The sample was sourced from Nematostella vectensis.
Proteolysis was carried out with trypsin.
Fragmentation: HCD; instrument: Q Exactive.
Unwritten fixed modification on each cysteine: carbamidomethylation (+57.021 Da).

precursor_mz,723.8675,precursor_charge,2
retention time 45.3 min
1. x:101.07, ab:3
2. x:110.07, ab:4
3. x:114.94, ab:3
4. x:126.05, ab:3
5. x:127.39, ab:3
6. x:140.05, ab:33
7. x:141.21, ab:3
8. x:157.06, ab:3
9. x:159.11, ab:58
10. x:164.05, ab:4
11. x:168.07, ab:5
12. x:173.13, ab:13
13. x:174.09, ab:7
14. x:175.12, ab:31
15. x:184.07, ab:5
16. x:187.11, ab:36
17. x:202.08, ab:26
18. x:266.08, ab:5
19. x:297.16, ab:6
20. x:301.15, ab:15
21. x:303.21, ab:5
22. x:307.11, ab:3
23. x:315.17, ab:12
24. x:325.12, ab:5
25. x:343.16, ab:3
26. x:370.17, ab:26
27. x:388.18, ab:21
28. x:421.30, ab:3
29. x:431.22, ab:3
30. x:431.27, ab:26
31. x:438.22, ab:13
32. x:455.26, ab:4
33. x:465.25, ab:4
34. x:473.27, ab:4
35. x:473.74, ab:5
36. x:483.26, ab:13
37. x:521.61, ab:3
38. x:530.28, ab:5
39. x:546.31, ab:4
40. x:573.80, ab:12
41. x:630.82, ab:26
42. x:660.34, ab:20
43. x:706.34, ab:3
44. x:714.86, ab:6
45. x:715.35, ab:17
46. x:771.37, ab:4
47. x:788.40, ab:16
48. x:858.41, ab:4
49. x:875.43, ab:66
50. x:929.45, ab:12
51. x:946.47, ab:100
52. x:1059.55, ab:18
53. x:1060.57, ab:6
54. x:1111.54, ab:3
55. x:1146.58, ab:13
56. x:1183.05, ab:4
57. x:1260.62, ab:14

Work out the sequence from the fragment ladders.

From precursor m/z 723.8675 and charge 2+, the neutral mass comes to 1445.720 Da.

y ladder from the C-terminus, baseline water + proton = 19.018:
y1 175.12: +156.10 = R
y2 303.21: +128.09 = K
y3 431.27: +128.06 = Q
y4 546.31: +115.04 = D
y5 660.34: +114.03 = N
y6 788.40: +128.06 = Q
y7 875.43: +87.03 = S
y8 946.47: +71.04 = A
y9 1059.55: +113.08 = L/I
y10 1146.58: +87.03 = S
y11 1260.62: +114.04 = N
From the end of the y ladder to the whole peptide (MH+): 186.11 = a gap, perhaps S + V

b-ion series, N-terminus onward, starting at 1.007 (a proton):
b2 187.11: +186.10 = a gap, perhaps S + V
b3 301.15: +114.04 = N
b4 388.18: +87.03 = S

That gives <186.10>NSLASQNDQKR; these steps do not settle the rest. Leu and Ile weigh the same, so both are written L.

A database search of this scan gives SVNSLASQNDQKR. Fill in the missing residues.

186.10: SV, 186.100 by calculation
Whole peptide: calculated 1445.722 Da, measured 1445.720.

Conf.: very high, 99%
Matched peaks:
- immonium Q, 101.07
- a2, 159.11
- internal NS-CO, 174.09
- y1, 175.12
- internal NS-H2O, 184.07
- b2, 187.11
- internal NS, 202.08
- internal NSL-H2O, 297.16
- b3, 301.15
- y2, 303.21
- internal NSL, 315.17
- b4-H2O, 370.17
- b4, 388.18
- y3, 431.27
- y7++, 438.22
- y8++, 473.74
- b5-H2O, 483.26
- y9++, 530.28
- y4, 546.31
- y10++, 573.80
- y11++, 630.82
- y5, 660.34
- precursor-H2O++, 714.86
- precursor-NH3++, 715.35
- y6-NH3, 771.37
- y6, 788.40
- y7-NH3, 858.41
- y7, 875.43
- y8-NH3, 929.45
- y8, 946.47
- y9, 1059.55
- y10, 1146.58
- y11, 1260.62